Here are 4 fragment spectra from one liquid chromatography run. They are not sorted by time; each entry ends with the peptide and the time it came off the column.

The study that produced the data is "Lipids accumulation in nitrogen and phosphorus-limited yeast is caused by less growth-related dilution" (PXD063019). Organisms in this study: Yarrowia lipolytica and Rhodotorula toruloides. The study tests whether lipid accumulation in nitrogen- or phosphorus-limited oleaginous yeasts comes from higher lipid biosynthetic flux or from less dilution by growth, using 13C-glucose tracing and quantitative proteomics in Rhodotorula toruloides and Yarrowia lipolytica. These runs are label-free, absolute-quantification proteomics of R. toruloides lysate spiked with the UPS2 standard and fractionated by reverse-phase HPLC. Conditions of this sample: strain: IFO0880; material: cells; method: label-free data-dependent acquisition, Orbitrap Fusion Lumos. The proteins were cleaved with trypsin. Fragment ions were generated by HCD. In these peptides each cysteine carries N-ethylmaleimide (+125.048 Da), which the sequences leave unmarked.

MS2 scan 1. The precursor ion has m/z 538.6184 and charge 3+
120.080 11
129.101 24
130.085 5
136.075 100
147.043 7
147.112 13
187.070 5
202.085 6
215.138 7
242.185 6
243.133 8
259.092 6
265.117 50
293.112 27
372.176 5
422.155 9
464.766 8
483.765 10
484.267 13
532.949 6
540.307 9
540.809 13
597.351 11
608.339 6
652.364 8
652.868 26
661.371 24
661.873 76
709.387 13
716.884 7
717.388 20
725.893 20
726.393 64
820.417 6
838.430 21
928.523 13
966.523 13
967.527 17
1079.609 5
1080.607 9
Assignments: 136.075: imm. Y; 265.117: a2; 293.112: b2; 661.371: y11++; 129.101: y1-H2O; 838.430: y7; 725.893: y12++; 966.523: y8; 147.112: y1; 484.267: y12+++; 709.387: y6; 120.080: imm. F; 483.765: y8++; 422.155: b3; 540.307: y9++; 652.364: y11-H2O++; 243.133: internal EI; 215.138: internal EI-CO; 716.884: y12-H2O++; 820.417: y7-H2O; 259.092: internal EE; 608.339: y5; 242.185: y2-H2O; 372.176: internal EEI; 130.085: y1-NH3; 1079.609: y9
Candidate sequences:
1) YEEIIKETSNFIK - 0.99
tR = 59.7 min

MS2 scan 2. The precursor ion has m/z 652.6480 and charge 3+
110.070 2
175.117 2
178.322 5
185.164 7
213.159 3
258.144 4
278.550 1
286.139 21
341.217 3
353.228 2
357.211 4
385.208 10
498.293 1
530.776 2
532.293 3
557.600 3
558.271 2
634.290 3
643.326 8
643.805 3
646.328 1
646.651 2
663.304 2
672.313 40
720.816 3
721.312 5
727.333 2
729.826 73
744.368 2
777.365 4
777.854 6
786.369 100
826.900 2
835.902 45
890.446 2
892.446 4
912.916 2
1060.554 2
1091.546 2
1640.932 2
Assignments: 786.369: y14++; 729.826: y13++; 835.902: y15++; 672.313: y12++; 286.139: b3; 385.208: b4; 185.164: internal IV-CO; 777.854: y14-NH3++; 721.312: y13-NH3++; 258.144: a3; 777.365: y14-H2O++; 357.211: a4; 892.446: y16++; 532.293: y4; 643.805: y11++; 720.816: y13-H2O++; 557.600: y15+++; 213.159: internal IV; 175.117: y1; 663.304: y12-H2O++; 826.900: y15-H2O++; 558.271: y9++; 110.070: imm. H; 646.651: parent-H2O+++; 744.368: y6; 498.293: b5
Candidate sequences:
1) GDIVIDGGNSHFPDSNRR - 0.99
tR = 39.1 min

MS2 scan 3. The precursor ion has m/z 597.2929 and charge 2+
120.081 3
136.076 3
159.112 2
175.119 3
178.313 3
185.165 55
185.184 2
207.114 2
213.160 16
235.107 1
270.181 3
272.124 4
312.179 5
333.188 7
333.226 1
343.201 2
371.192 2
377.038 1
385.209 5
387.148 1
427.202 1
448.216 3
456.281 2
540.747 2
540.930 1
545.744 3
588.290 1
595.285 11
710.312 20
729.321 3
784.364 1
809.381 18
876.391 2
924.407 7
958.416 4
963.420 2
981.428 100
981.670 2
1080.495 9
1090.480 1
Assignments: 981.428: y9; 185.165: a2; 710.312: y6; 809.381: y7; 213.160: b2; 595.285: y5; 1080.495: y10; 924.407: y8; 333.188: y3; 385.209: b4; 272.124: internal VGD; 448.216: y4; 175.119: y1; 120.081: imm. F; 270.181: b3; 540.747: y10++; 963.420: y9-H2O; 371.192: internal VGDV; 588.290: parent-H2O++; 387.148: internal GDVD
Candidate sequences:
1) LVGDVDFDSAR - 0.99
tR = 51.8 min

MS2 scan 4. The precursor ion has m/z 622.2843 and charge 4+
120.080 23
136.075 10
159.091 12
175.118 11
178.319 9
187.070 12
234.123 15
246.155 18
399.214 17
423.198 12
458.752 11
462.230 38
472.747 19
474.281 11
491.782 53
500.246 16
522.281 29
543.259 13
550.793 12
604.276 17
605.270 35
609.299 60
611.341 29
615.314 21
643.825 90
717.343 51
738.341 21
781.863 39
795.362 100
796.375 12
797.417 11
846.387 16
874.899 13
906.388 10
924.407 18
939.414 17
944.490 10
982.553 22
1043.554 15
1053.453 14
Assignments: 795.362: y7; 643.825: b11++; 609.299: y5; 717.343: b12++; 781.863: b13++; 462.230: y4; 522.281: b8++; 611.341: b5; 120.080: imm. F; 615.314: b10++; 738.341: y6; 472.747: b7++; 246.155: y2; 924.407: y8; 939.414: b16++; 399.214: b6++; 846.387: b14++; 1043.554: b8; 1053.453: y9; 874.899: b15++; 159.091: imm. W; 187.070: internal GE; 550.793: b9++; 474.281: b4; 797.417: b6; 175.118: y1; 944.490: b7; 906.388: y8-H2O
Candidate sequences:
1) RAFVHWFVGEGM[Oxidation]EEGEFSEAR - 0.99
tR = 61.0 min